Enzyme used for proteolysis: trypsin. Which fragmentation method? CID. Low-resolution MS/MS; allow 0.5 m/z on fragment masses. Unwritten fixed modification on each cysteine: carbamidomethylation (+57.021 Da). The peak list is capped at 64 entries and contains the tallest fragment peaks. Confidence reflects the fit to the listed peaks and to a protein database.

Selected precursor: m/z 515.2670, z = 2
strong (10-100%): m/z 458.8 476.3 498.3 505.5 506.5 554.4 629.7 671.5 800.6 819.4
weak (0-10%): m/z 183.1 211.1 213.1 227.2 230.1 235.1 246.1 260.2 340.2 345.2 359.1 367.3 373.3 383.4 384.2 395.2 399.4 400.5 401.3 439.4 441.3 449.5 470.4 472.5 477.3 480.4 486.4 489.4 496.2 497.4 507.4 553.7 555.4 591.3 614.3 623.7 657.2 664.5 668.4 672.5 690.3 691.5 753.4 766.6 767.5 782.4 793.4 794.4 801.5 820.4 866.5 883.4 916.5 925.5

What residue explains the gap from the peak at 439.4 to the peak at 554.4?
gap=115.0; residue=aspartate (D); residue mass=115.0

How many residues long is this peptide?
Its length is 9 residues.

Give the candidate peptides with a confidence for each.
LPEVDPMTK
Conf.: 99%

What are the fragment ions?
a2	183.1
b2	211.1
b3	340.2
b4	439.4
y8²⁺	458.8
y4	476.3
y4 M+1	477.3
prec-H2O²⁺	506.5
b5	554.4
b5 M+1	555.4
y5	591.3
y6	690.3
y6 M+1	691.5
b7	782.4
y7	819.4
y7 M+1	820.4
b8	883.4
y8	916.5

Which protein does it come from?
Spore coat protein W (cotW, Q08310), residues 14 to 22.

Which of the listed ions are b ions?
b2, b3, b4, b5, b7 and b8.